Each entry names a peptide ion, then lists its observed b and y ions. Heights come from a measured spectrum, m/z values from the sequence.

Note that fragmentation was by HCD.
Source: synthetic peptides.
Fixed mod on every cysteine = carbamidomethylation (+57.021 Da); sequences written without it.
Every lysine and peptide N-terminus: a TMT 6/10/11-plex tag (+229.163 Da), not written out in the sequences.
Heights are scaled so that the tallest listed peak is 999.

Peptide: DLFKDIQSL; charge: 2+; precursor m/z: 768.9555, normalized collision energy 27
132.102 10 y1
219.134 10 y2
345.197 170 b1
347.193 40 y3
458.281 70 b2
460.277 20 y4
481.807 90 b4(2+)
539.321 999 b5(2+)
595.863 270 b6(2+)
605.350 40 b3
659.892 799 b7(2+)
703.408 370 b8(2+)
932.561 40 y6
962.608 10 b4
1077.635 30 b5
1079.630 40 y7
1190.719 30 b6
1192.714 70 y8

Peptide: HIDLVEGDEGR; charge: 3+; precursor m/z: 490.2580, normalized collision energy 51
175.119 200 y1
184.118 120 b1(2+)
232.140 250 y2
240.660 10 b2(2+)
298.174 260 b3(2+)
361.183 260 y3
367.229 999 b1
476.210 20 y4
480.313 120 b2
533.231 80 y5
595.340 569 b3
662.274 50 y6
708.424 10 b4
761.342 10 y7

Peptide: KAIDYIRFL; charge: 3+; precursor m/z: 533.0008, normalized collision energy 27
132.102 37 y1
279.170 92 y2
294.218 130 b1(2+)
329.736 92 b2(2+)
386.278 259 b3(2+)
443.792 999 b4(2+)
525.323 185 b5(2+)
548.355 37 y4
581.865 111 b6(2+)
711.419 296 y5
826.446 74 y6
939.530 37 y7
1010.567 37 y8

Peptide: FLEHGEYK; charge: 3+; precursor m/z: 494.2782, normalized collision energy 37
270.173 10 y2(2+)
376.276 280 y1
377.239 220 b1
378.716 380 b4(2+)
407.226 200 b5(2+)
431.735 100 y5(2+)
471.748 100 b6(2+)
490.323 320 b2
539.339 410 y2
552.798 10 y7(2+)
553.279 20 b7(2+)
619.365 999 b3
668.382 160 y3
725.403 539 y4
756.424 30 b4
813.446 20 b5
862.462 30 y5
942.488 20 b6

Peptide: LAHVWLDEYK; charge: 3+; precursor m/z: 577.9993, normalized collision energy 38
276.179 579 b3(2+)
325.713 210 b4(2+)
343.254 110 b1
376.276 310 y1
414.291 519 b2
418.753 160 b5(2+)
475.295 150 b6(2+)
532.808 80 b7(2+)
539.339 330 y2
551.350 999 b3
597.329 20 b8(2+)
650.419 420 b4
668.382 290 y3
783.409 529 y4
836.498 20 b5
896.493 310 y5
1082.572 80 y6

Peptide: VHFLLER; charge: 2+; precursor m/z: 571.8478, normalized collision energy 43
175.119 869 y1
304.162 100 y2
329.239 460 b1
363.729 70 b4(2+)
407.732 50 y6(2+)
417.246 80 y3
466.298 999 b2
530.330 150 y4
613.366 500 b3
677.398 240 y5
726.450 230 b4
814.457 300 y6
839.534 40 b5

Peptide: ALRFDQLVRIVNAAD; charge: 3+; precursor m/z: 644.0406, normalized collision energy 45
134.045 237 y1
205.082 150 y2
285.700 237 b3(2+)
301.207 312 b1
414.291 200 b2
416.748 999 b5(2+)
480.777 425 b6(2+)
537.319 487 b7(2+)
586.853 225 b8(2+)
770.980 87 b11(2+)
815.457 175 y14(2+)
828.001 87 b12(2+)
832.488 125 b5
857.484 50 y8
1098.627 175 y10